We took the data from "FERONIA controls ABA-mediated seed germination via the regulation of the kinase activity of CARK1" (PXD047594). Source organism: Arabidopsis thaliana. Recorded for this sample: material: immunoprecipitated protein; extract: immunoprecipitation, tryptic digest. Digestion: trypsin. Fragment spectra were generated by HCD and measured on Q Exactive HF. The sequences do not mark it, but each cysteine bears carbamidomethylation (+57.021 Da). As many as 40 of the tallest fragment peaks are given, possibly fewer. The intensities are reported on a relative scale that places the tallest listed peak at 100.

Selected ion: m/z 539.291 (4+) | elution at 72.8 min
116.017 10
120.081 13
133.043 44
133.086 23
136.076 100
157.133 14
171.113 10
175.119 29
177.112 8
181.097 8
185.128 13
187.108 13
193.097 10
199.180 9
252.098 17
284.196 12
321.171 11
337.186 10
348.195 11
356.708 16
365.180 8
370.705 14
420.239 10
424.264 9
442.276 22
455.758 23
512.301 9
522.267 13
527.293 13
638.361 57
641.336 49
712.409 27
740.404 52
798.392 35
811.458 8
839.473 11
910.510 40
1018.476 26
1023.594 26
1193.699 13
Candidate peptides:
* LRQENVVALLGYCVD(-18.01)GPLR - 90%
Chemical formula: C95H156N28O27S | Monoisotopic mass: 2153.1415 Da | Matched intensity: 84% | Bond coverage: 12 of 18 | Measured neutral mass: 2153.135 Da
Fragment matches:
ion	m/z
immonium C(cam)	133.04
immonium Y	136.08
int(AL-CO)	157.13
int(VA)	171.11
y1	175.12
int(AL)	185.13
int(D(-18.01)GP)	252.10
int(VAL)	284.20
b5++	321.17
int(D(-18.01)GPL)	365.18
b6++	370.71
b7++	420.24
y4-H2O	424.26
y4	442.28
b8++	455.76
b9++	512.30
y5-NH3	522.27
b4	527.29
y6	638.36
b5	641.34
a6	712.41
b6	740.40
y7	798.39
b7	839.47
b8	910.51
y9	1018.48
b9	1023.59
b11	1193.70